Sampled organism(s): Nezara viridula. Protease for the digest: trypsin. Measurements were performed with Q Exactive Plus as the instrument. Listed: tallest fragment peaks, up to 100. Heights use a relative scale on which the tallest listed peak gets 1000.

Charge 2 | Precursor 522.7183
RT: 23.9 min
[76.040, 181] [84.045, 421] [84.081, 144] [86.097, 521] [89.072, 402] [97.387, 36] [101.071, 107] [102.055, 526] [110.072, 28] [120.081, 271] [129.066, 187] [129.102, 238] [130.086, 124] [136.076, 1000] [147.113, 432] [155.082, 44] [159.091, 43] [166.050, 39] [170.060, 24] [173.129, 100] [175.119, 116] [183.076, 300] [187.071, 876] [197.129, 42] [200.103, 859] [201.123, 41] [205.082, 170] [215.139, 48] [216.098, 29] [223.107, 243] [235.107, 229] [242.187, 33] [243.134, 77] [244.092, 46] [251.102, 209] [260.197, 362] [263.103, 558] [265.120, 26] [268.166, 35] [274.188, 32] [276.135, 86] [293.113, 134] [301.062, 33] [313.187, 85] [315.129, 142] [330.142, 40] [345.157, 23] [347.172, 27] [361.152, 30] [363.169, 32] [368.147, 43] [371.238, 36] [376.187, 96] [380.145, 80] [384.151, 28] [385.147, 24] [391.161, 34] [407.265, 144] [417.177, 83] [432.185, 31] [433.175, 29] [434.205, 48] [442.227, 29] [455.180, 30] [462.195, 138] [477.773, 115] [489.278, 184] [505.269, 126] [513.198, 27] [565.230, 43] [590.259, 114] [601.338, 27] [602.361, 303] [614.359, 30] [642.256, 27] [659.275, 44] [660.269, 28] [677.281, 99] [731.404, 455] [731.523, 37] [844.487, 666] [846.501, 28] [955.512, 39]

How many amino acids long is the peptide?
Peptide length = 10 residues.

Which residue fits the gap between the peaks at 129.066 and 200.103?
A residue mass of 71.037, that of alanine (A), matches the observed gap of 71.037.

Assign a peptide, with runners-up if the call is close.
AGADFQSYEG 99%

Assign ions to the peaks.
76.04 -> y1; 84.05 -> immonium E-H2O; 101.07 -> a2; 102.06 -> immonium E; 120.08 -> immonium F; 129.07 -> b2; 136.08 -> immonium Y; 187.07 -> y2-H2O; 200.10 -> b3; 205.08 -> y2; 244.09 -> int(GAD); 315.13 -> b4; 345.16 -> int(FQS-H2O); 363.17 -> int(FQS); 368.15 -> y3; 380.15 -> int(SYE); 391.16 -> int(DFQ); 434.21 -> a5; 455.18 -> y4; 462.20 -> b5; 565.23 -> y5-H2O; 590.26 -> b6; 659.28 -> b7-H2O; 660.27 -> b7-NH3; 677.28 -> b7
Probable co-eluting peptide: AQLELSQVR (2+, m/z 522.30): 175.12 -> y1; 274.19 -> y2; 313.19 -> b3; 442.23 -> b4; 489.28 -> y4; 602.36 -> y5; 731.40 -> y6; 844.49 -> y7